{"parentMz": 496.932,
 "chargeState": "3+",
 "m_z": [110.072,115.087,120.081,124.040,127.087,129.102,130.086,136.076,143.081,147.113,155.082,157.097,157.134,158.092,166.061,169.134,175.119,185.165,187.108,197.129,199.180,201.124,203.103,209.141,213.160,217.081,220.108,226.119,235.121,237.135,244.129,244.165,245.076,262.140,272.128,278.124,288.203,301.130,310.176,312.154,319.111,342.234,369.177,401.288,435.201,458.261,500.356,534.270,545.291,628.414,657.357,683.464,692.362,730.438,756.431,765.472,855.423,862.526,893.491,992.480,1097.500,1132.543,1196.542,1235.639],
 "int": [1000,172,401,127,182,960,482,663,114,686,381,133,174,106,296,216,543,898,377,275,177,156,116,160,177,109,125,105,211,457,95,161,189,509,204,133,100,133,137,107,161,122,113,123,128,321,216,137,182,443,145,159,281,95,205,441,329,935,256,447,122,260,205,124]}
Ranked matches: {"PGVDEEPHQVLLR": "99%"}
Molecular formula: C65H105N19O21
Calculated mass: 1487.7732 Da
Intensity explained: 27%
Bonds covered: 10 of 12
Neutral mass: 1487.774 Da
Stretches of unproven order: P1-G2
Annotation: 110.072 [imm H] | 127.087 [a2] | 155.082 [b2] | 158.092 [y1-NH3] | 175.119 [y1] | 288.203 [y2] | 369.177 [b4] | 401.288 [y3] | 500.356 [y4] | 628.414 [y5] | 765.472 [y6] | 862.526 [y7] | 1235.639 [y10]

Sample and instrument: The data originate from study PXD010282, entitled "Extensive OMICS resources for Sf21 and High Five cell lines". The study covers Spodoptera frugiperda and Trichoplusia ni. Recorded for this sample: strain: Sf21; material: cells; extract: tryptic peptides, high pH reversed-phase prefractionated; method: MaxQuant Andromeda peak list, HCD FTMS. Proteolysis: trypsin. Multiply charged fragments may be listed at their singly charged m/z, since the data were charge-deconvoluted.